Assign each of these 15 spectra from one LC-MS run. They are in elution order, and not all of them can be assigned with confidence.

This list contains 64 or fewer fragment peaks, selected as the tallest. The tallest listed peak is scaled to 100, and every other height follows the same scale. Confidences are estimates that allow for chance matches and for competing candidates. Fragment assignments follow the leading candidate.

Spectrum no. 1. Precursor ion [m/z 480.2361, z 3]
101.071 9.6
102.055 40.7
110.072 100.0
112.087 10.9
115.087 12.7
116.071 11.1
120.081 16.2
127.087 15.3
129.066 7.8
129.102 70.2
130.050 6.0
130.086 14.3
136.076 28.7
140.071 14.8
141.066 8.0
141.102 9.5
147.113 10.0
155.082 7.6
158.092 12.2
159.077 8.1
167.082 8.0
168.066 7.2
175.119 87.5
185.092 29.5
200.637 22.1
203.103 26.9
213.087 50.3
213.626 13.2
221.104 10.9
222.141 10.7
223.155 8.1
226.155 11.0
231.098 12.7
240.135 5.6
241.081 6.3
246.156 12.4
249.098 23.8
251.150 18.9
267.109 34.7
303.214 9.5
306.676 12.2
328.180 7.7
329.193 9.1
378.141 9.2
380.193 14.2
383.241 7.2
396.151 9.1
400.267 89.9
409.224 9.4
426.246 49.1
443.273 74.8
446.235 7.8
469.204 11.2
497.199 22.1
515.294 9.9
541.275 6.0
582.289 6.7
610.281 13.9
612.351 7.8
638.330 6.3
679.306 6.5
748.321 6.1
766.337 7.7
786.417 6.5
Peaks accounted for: none made
Likeliest peptide: none found

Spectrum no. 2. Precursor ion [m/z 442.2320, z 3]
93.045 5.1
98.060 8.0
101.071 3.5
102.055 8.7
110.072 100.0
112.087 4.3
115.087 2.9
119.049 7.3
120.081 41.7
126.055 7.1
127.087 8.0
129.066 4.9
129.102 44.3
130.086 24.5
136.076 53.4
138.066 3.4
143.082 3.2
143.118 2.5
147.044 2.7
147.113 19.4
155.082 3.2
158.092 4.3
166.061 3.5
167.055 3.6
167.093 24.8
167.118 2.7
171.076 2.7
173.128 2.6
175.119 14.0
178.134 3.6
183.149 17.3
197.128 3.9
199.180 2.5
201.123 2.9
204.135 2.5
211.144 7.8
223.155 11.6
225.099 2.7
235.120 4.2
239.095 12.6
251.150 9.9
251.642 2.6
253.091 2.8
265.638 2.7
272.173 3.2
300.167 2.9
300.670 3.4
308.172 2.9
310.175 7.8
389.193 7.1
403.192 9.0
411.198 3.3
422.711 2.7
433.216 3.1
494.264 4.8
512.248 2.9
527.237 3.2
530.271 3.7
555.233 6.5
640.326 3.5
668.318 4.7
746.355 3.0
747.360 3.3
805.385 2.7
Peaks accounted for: imm(H) = 110.072, y1-H2O+ = 129.102, y1-NH3+ = 130.086, imm(Y) = 136.076, y1+ = 147.113, a1+ = 167.093, internal LS-CO = 173.128, internal PI-CO = 183.149, internal LS = 201.123, internal PI = 211.144, internal LH-CO = 223.155, internal HP = 235.120, internal LH = 251.150, b2+ = 308.172, y2+ = 310.175, b6++ = 403.192, a4+ = 527.237, b4+ = 555.233, a5+ = 640.326, b5+ = 668.318
Likeliest peptide: [Carbamidomethyl]-HLSC[Carbamidomethyl]LHPIYK - 20%; H[Carbamidomethyl]LSC[Carbamidomethyl]LHPIYK - 10%
Positional isomers that this scan does not fully resolve.

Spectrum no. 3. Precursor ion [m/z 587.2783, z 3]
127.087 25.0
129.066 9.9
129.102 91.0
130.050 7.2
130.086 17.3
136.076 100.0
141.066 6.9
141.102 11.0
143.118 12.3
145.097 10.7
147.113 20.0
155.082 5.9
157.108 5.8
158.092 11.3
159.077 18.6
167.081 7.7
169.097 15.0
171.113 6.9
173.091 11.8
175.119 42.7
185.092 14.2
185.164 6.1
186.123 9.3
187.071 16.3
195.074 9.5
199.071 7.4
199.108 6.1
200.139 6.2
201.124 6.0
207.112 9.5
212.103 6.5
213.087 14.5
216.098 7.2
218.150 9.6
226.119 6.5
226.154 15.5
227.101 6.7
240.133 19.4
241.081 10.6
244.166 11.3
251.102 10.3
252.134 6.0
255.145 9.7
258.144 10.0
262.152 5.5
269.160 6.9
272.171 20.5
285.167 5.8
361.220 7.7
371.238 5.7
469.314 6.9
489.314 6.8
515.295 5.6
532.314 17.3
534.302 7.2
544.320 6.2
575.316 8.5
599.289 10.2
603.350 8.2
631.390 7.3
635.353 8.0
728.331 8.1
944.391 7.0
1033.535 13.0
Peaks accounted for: none made
Likeliest peptide: no confident match

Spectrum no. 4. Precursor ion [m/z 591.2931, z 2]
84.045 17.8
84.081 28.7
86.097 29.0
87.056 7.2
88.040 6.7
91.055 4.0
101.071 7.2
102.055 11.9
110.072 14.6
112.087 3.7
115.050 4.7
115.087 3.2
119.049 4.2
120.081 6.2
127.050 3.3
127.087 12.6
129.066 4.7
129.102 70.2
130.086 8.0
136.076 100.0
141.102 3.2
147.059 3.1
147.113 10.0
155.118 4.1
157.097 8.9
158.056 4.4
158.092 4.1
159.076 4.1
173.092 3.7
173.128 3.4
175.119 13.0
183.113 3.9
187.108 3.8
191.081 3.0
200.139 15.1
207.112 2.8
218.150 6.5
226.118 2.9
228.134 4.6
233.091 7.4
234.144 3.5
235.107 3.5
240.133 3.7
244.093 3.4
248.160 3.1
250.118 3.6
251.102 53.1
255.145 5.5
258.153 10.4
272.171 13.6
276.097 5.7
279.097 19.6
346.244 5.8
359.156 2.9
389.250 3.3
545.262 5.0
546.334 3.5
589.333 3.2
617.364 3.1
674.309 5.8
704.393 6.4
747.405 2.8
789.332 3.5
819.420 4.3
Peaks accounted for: none made
Likeliest peptide: none found

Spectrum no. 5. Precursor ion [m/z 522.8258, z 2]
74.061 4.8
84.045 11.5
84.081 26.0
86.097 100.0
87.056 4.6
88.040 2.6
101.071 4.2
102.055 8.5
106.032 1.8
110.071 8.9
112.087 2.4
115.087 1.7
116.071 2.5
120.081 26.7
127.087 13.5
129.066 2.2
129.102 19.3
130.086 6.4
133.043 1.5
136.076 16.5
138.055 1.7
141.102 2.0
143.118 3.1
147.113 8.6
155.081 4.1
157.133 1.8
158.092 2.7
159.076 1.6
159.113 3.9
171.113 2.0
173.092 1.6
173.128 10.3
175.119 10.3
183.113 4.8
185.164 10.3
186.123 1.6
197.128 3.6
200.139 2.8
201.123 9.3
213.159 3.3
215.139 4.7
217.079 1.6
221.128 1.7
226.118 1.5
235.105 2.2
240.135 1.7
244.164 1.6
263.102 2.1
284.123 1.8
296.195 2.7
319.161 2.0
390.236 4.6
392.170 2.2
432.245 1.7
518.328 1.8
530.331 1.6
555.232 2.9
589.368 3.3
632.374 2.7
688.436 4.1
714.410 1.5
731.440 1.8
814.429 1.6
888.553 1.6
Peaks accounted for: imm(K-NH3) = 84.081, imm(L/I) = 86.097, y1-H2O+ = 129.102, y1-NH3+ = 130.086, y1+ = 147.113, a2+ = 173.128, b2-H2O+ = 183.113, b2+ = 201.123, b3-H2O+ = 296.195, y4+ = 390.236, y6+ = 632.374, y7-NH3+ = 714.410, y7+ = 731.440
Likeliest peptide: ISIVAK[Carbamyl]SGVK - 45%; [Carbamyl]-ISIVAKSGVK - 10%
Positional isomers that this scan does not fully resolve.

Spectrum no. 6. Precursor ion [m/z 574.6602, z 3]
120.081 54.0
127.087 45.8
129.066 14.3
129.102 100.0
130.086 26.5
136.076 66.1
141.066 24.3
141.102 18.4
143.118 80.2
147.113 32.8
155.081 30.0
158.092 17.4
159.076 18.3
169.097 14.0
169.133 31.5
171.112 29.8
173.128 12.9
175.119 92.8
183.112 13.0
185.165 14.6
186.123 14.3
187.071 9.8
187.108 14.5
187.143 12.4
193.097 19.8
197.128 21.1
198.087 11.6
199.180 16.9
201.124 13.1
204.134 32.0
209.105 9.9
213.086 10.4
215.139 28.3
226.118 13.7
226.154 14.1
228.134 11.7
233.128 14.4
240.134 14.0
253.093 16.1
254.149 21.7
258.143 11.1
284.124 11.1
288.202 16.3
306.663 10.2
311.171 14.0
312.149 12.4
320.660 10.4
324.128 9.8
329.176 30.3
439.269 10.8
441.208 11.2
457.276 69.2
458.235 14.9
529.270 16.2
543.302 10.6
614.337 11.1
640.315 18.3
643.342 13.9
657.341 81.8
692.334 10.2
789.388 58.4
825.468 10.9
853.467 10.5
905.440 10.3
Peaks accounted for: y1-H2O+ = 129.102, y1-NH3+ = 130.086, y1+ = 147.113, y2-H2O+ = 186.123, y2-NH3+ = 187.108, y2+ = 204.134, internal PGV = 254.149, internal GEP = 284.124, internal NPV = 311.171, b5-NH3++ = 320.660, b5++ = 329.176, y5+ = 457.276, b4+ = 543.302, b5-NH3+ = 640.315, y7+ = 643.342, b5+ = 657.341, a7+ = 825.468, b7+ = 853.467
Likeliest peptide: RTK[Carbamyl]NNPVLIGEPGVGK - 35%; [Carbamyl]-RTKNNPVLIGEPGVGK - 5%
Positional isomers that this scan does not fully resolve.

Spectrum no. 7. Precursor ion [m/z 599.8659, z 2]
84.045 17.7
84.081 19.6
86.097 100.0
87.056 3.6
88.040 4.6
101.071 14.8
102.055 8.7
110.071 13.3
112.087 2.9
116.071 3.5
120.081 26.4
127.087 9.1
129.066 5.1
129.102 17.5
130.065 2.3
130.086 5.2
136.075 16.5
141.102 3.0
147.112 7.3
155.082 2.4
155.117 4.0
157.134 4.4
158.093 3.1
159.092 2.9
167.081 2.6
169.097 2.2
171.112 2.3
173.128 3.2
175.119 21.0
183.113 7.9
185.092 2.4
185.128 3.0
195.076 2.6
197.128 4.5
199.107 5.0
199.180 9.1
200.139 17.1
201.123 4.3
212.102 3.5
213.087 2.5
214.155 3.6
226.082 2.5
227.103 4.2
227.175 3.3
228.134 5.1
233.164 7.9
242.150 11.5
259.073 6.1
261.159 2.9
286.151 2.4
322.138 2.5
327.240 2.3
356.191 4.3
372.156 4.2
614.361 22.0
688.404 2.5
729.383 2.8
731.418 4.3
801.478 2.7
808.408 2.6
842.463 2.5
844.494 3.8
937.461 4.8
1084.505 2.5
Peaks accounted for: imm(Q-NH3) = 84.045, imm(L/I) = 86.097, a2+ = 101.071, imm(R-NH3) = 112.087, b2+ = 129.066, y1-NH3+ = 158.093, y1+ = 175.119, a3+ = 214.155, b3+ = 242.150, y6+ = 731.418, y7+ = 844.494
Likeliest peptide: AGIIISQAK[Carbamyl]VR - 35%

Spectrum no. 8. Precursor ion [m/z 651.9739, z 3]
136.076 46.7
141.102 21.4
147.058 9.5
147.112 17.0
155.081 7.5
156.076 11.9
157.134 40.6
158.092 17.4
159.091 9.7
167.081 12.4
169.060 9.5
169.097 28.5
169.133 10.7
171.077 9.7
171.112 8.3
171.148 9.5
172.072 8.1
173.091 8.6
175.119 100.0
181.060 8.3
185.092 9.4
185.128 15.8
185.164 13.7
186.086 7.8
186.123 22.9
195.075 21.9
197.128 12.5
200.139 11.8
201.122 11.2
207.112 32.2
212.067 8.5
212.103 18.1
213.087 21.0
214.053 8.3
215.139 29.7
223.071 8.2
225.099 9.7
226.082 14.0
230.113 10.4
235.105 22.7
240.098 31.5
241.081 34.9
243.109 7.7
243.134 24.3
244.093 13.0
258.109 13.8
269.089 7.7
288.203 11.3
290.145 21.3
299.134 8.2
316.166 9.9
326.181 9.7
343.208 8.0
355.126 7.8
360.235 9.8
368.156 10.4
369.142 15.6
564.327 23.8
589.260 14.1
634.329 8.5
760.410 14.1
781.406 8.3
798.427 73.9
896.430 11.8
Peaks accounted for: y1-NH3+ = 158.092, y1+ = 175.119, a2+ = 230.113, b2-H2O+ = 240.098, b2-NH3+ = 241.081, b2+ = 258.109, y5++ = 326.181, y2-NH3+ = 343.208, y2+ = 360.235, b3-H2O+ = 368.156, b3-NH3+ = 369.142, y4+ = 564.327, y5-NH3+ = 634.329, y6-NH3+ = 781.406, y6+ = 798.427
Likeliest peptide: QEQENEGNNIFSGFK[Carbamidomethyl]R - 40%

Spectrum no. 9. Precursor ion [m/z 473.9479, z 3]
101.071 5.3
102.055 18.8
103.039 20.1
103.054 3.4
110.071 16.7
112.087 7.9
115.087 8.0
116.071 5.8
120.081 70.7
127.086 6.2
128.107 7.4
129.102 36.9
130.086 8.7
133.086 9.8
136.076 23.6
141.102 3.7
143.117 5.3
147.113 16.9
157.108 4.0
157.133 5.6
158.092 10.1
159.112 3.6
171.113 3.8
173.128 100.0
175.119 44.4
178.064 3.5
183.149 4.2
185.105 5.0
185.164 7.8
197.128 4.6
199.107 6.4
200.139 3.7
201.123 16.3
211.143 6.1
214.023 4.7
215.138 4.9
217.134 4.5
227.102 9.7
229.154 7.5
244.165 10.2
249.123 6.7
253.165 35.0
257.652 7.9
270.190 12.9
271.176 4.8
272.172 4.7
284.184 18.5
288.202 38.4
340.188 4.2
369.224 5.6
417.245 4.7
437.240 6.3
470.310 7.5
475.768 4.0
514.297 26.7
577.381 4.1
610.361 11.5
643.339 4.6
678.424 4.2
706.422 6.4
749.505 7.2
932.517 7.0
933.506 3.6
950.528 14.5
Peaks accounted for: imm(E) = 102.055, imm(R-NH3) = 112.087, y1-H2O+ = 157.108, y1-NH3+ = 158.092, a2+ = 173.128, y1+ = 175.119, internal PL-CO = 183.149, internal EP-CO = 199.107, b2+ = 201.123, internal PL = 211.143, internal EP = 227.102, y4++ = 257.652, y2-H2O+ = 270.190, y2-NH3+ = 271.176, b5++ = 284.184, y2+ = 288.202, internal PLE = 340.188, y3+ = 417.245, internal PPLE = 437.240, b4+ = 470.310, y8++ = 475.768, y4+ = 514.297, y10++ = 610.361, y5+ = 643.339, y8-H2O+ = 932.517, y8-NH3+ = 933.506, y8+ = 950.528
Likeliest peptide: SLIRPPLEPEIR - 99%
Matched intensity: 51%; Bond coverage: 8 of 11; Specificity: one end was not made by the enzyme; Order not shown by the fragments: S1-L2, I3-R4, P6-L7

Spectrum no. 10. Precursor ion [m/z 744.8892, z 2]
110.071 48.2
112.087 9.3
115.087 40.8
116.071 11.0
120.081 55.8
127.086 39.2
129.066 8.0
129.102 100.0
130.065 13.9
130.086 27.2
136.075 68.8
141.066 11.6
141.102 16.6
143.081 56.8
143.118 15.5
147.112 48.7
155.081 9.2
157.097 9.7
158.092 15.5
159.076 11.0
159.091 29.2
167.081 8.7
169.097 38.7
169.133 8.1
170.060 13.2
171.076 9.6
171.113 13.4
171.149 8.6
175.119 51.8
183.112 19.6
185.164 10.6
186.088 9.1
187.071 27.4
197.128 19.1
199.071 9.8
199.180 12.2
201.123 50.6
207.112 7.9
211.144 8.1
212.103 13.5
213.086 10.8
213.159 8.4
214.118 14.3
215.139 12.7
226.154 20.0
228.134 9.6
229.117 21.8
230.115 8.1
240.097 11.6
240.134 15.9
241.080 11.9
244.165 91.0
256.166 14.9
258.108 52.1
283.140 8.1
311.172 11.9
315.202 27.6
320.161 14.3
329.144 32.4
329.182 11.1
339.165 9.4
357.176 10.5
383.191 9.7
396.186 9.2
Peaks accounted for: a2+ = 115.087, y1-H2O+ = 129.102, y1-NH3+ = 130.086, imm(Y) = 136.075, b2+ = 143.081, y1+ = 147.112, b3+ = 214.118, y2-H2O+ = 226.154, internal GAV = 228.134, y2+ = 244.165, internal AAN[Deamidated] = 258.108, y3+ = 315.202, internal VGY = 320.161, b4+ = 329.144, internal AN[Deamidated]AV = 357.176
Likeliest peptide: AAAN[Deamidated]AVEGAVGYVAPK - 40%

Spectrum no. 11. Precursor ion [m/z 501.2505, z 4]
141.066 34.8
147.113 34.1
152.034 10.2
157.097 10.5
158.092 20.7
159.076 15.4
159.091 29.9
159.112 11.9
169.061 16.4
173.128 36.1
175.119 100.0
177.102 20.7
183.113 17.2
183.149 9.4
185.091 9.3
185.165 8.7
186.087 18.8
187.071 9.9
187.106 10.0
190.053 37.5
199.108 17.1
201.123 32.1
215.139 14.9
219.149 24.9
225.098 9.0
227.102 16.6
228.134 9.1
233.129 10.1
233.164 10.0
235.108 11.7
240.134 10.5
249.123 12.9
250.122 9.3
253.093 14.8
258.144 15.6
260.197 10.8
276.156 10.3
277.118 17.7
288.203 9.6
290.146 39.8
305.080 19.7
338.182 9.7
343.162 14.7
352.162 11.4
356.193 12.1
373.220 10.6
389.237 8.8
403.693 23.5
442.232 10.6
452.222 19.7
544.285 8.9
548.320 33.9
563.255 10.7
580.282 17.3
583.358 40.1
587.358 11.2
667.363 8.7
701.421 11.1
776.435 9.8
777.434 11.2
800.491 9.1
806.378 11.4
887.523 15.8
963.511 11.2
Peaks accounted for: y1-NH3+ = 158.092, y1+ = 175.119, a1+ = 177.102, y2+ = 338.182, internal NLQ = 356.193, b6++ = 403.693, y3+ = 452.222, y4-NH3+ = 563.255, y4+ = 580.282, b6+ = 806.378
Likeliest peptide: [Carbamidomethyl]-FDKRSDLFENLQNYR - 25%; FDK[Carbamidomethyl]RSDLFENLQNYR - 10%
Positional isomers that this scan does not fully resolve.

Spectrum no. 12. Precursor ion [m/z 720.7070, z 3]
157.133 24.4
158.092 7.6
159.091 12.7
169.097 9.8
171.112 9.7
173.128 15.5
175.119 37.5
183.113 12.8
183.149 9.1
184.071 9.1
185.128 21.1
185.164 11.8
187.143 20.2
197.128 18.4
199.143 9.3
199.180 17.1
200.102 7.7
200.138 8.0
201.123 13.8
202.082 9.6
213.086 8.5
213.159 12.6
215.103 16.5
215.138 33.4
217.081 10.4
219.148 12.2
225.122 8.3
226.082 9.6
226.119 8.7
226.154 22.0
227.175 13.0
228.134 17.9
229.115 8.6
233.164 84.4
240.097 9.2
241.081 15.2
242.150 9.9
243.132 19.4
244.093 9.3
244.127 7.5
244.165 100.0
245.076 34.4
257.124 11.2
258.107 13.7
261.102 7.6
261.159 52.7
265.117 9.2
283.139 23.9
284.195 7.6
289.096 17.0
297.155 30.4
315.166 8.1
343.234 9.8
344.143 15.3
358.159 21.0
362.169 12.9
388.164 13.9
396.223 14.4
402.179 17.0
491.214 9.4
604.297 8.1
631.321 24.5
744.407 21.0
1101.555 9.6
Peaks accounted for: y2-H2O+ = 226.154, a2+ = 233.164, internal LGA = 242.150, y2+ = 244.165, internal GAQ = 257.124, b2+ = 261.159, internal NSL-H2O = 297.155, internal NSL = 315.166, y3+ = 343.234, internal VDE = 344.143, internal DEL = 358.159, internal FVD = 362.169, internal NC[Propionamide]V = 388.164, internal INC[Propionamide] = 402.179, internal FVDE = 491.214, b5+ = 604.297, y5+ = 631.321, y6+ = 744.407
Likeliest peptide: IFVDELGAQENSLINC[Propionamide]VPK - 40%

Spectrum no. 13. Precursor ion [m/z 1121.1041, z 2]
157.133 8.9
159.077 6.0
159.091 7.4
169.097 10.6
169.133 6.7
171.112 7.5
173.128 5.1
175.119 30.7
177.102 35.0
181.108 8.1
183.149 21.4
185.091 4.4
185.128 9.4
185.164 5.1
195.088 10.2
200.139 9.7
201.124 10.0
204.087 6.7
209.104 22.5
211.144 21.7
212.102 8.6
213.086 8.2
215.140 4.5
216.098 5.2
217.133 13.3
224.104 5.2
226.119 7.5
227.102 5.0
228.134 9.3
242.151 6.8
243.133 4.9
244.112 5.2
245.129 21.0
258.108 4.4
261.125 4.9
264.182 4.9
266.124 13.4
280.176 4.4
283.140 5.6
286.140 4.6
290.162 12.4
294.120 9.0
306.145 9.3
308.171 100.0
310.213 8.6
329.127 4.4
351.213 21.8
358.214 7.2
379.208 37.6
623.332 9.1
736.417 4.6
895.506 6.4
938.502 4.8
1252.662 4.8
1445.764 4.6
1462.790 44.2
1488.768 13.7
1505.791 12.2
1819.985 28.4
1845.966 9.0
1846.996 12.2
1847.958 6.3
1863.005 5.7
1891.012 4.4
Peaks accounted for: b2+ = 171.112, y1+ = 175.119, internal GHA = 266.124, a3+ = 280.176, b3-H2O+ = 290.162, internal SAF = 306.145, b3+ = 308.171, internal PLV = 310.213, a4+ = 351.213, internal PFI = 358.214, b4+ = 379.208, b6+ = 623.332, b7+ = 736.417, y8+ = 938.502, y13-NH3+ = 1488.768, y13+ = 1505.791, y16-NH3+ = 1845.966, y16+ = 1863.005
Likeliest peptide: LGHAPFIPLVEESAFSSLK[Carbamyl]R - 35%

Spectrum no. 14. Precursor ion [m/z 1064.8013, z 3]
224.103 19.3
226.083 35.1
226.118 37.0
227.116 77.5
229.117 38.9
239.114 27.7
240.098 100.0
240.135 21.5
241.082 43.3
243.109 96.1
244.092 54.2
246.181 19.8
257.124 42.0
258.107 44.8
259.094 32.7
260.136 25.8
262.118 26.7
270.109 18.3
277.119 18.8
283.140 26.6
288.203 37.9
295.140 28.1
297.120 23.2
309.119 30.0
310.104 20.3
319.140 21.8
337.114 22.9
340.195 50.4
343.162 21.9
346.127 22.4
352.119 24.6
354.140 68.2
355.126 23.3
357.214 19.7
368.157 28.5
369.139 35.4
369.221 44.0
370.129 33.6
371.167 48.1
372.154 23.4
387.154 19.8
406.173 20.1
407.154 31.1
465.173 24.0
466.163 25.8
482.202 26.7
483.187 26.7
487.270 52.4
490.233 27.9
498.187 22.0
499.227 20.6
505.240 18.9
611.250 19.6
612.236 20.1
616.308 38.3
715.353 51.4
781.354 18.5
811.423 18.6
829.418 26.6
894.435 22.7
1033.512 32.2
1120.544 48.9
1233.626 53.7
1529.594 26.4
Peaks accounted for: b3-NH3+ = 226.083, y2+ = 227.116, b3+ = 243.109, internal GFN = 319.140, y3+ = 340.195, internal NVE = 343.162, internal EES = 346.127, b4-NH3+ = 354.140, internal VLSG = 357.214, internal QEE-H2O = 369.139, b4+ = 371.167, internal EQN = 372.154, internal QEE = 387.154, internal SGFN = 406.173, b5-NH3+ = 482.202, y4+ = 487.270, internal FNVE = 490.233, b5+ = 499.227, b6-NH3+ = 611.250, y5+ = 616.308, y7+ = 829.418, y9+ = 1033.512, y10+ = 1120.544, y11+ = 1233.626
Likeliest peptide: GGQQQEEESEEQNEGNSVLSGFNVEFLAH - 90%
Matched intensity: 43%; Bond coverage: 11 of 28; Specificity: one end was not made by the enzyme; Order not shown by the fragments: G1-Q3, E6-V18, G21-F22, N23-V24, A28-H29

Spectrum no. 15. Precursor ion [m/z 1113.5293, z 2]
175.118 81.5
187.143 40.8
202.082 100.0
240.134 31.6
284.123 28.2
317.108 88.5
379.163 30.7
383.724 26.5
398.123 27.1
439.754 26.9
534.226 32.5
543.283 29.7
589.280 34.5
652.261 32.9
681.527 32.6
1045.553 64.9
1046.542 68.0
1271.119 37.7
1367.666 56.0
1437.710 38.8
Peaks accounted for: y1+ = 175.118, b2+ = 202.082, b3+ = 317.108, b5+ = 543.283, y9+ = 1045.553, y13+ = 1437.710
Likeliest peptide: NSDIIDMASYAPLFVNANDR - 90%
Matched intensity: 44%; Bond coverage: 6 of 19; Order not shown by the fragments: N1-S2, D6-M7, A8-A11, P12-D19

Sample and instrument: The protein sample was treated with trypsin for digestion. Precursor fragmentation: HCD.